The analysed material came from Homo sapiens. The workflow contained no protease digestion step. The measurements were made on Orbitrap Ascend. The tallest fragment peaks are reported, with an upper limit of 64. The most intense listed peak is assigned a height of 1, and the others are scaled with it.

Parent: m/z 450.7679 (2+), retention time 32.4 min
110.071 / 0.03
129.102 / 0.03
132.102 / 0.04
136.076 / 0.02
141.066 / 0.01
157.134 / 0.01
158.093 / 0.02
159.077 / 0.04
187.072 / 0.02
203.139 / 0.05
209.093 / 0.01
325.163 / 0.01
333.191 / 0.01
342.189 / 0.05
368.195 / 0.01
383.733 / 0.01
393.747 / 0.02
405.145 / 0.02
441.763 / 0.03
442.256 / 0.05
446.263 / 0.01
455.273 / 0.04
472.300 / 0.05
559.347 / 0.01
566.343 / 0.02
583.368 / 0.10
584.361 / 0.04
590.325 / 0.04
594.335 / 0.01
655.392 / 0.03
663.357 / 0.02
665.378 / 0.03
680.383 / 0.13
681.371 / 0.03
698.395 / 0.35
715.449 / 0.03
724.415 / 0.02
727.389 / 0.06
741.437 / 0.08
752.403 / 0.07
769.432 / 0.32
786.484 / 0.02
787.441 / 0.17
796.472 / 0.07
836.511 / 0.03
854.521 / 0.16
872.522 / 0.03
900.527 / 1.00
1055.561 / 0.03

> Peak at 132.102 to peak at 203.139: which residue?
Delta = 71.037; match: alanine (A) (residue mass 71.037).

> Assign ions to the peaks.
900.527 -> precursor, 698.395 -> b6, 769.432 -> b7, 680.383 -> b6-H2O, 583.368 -> b5, 741.437 -> a7, 752.403 -> b7-NH3, 203.139 -> y2, 442.256 -> precursor-NH3²⁺, 342.189 -> b3, 132.102 -> y1, 455.273 -> b4, 441.763 -> precursor-H2O²⁺, 681.371 -> b6-NH3, 715.449 -> y6, 158.093 -> a2, 566.343 -> b5-NH3, 786.484 -> y7, 393.747 -> y7²⁺, 325.163 -> b3-NH3, 446.263 -> y4, 559.347 -> y5

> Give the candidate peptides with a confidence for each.
NARLKDAL
Est. probability: 99%

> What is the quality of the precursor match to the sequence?
The expected m/z is 450.7667, making the error +2.6 ppm.

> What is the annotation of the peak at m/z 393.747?
Identity of m/z 393.747: y7²⁺ - the last 7 residues (ARLKDAL), charge 2+.